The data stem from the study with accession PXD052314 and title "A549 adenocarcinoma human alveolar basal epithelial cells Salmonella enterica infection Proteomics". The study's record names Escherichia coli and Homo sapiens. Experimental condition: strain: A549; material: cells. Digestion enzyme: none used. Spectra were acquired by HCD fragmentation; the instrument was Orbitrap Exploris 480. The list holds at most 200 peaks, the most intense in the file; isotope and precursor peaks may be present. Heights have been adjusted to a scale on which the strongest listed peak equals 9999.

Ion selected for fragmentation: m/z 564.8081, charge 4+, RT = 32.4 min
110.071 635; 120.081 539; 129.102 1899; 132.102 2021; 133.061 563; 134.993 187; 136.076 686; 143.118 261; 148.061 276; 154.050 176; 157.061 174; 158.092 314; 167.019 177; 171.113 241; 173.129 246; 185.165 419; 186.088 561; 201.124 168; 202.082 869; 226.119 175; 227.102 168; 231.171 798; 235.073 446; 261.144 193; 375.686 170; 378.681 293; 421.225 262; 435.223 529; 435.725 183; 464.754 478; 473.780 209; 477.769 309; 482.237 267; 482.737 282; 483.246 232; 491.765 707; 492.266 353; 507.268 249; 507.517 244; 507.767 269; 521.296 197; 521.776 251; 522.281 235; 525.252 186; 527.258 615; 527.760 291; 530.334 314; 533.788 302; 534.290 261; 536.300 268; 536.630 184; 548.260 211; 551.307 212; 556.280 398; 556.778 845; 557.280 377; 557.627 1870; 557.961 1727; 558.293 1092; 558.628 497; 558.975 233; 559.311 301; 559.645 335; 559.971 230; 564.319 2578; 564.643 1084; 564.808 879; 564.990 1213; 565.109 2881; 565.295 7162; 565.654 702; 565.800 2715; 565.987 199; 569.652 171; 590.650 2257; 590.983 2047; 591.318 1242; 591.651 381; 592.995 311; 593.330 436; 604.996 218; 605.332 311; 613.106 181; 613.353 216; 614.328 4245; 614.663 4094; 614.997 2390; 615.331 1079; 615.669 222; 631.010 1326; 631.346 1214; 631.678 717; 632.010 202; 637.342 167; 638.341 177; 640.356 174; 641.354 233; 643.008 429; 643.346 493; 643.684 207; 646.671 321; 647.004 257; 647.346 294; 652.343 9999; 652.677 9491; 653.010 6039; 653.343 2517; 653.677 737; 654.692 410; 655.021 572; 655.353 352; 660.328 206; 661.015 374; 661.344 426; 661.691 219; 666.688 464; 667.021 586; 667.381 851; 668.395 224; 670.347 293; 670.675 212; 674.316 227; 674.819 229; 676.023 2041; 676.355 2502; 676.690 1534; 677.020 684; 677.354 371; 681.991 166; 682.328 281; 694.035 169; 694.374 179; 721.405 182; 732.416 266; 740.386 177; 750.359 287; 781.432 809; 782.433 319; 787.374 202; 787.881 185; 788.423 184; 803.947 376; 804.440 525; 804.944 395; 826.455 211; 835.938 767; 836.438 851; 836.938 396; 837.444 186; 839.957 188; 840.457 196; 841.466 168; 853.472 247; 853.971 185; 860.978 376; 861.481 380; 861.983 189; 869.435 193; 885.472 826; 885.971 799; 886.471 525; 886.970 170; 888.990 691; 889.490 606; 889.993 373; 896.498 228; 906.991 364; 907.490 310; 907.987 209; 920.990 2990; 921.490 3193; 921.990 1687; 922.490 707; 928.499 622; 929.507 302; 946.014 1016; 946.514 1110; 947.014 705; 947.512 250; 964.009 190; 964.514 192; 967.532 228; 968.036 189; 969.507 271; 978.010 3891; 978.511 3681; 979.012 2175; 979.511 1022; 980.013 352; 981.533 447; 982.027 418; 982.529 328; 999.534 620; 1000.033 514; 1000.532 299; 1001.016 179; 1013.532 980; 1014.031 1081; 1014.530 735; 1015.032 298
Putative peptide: SM[Oxidation]IKKPRPTRAEGSDVANAVL, fairly confident, 90%
Chemical formula: C95H166N30O31S; Calculated mass: 2255.2056 Da; Explained intensity: 56%; Backbone bonds with an ion: 8 of 20; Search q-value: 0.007; Protein match: Pyruvate kinase PKM (PKM, P14618); Position in protein: 333-353; Protein's organism: Homo sapiens
Assigned peaks: {"132.102": "y1", "143.118": "int(VA-CO)", "158.092": "int(AN-CO)", "171.113": "int(VA)", "186.088": "int(AN)", "231.171": "y2", "235.073": "b2", "557.627": "b15+++", "557.961": "b15+++ iso1", "558.293": "b15+++ iso2", "558.628": "b15+++ iso3", "564.808": "precursor++++", "590.650": "b16+++", "590.983": "b16+++ iso1", "591.318": "b16+++ iso2", "591.651": "b16+++ iso3", "614.328": "b17+++", "614.663": "b17+++ iso1", "614.997": "b17+++ iso2", "615.331": "b17+++ iso3", "652.343": "b18+++", "652.677": "b18+++ iso1", "653.010": "b18+++ iso2", "653.343": "b18+++ iso3", "676.023": "b19+++", "676.355": "b19+++ iso1", "676.690": "b19+++ iso2", "677.020": "b19+++ iso3", "788.423": "y8", "835.938": "b15++", "836.438": "b15++ iso1", "836.938": "b15++ iso2", "837.444": "b15++ iso3", "885.472": "b16++", "885.971": "b16++ iso1", "886.471": "b16++ iso2", "886.970": "b16++ iso3", "920.990": "b17++", "921.490": "b17++ iso1", "921.990": "b17++ iso2", "922.490": "b17++ iso3", "969.507": "b18-NH3++", "978.010": "b18++", "978.511": "b18++ iso1", "979.012": "b18++ iso2", "979.511": "b18++ iso3", "1013.532": "b19++", "1014.031": "b19++ iso1", "1014.530": "b19++ iso2", "1015.032": "b19++ iso3"}
Probable co-eluting peptide: SNFNHRLLE (2+), giving y1 148.061, b2 202.082, y2 261.144, y4 530.334, y6 781.432, b7 869.435, y7 928.499, b8 982.529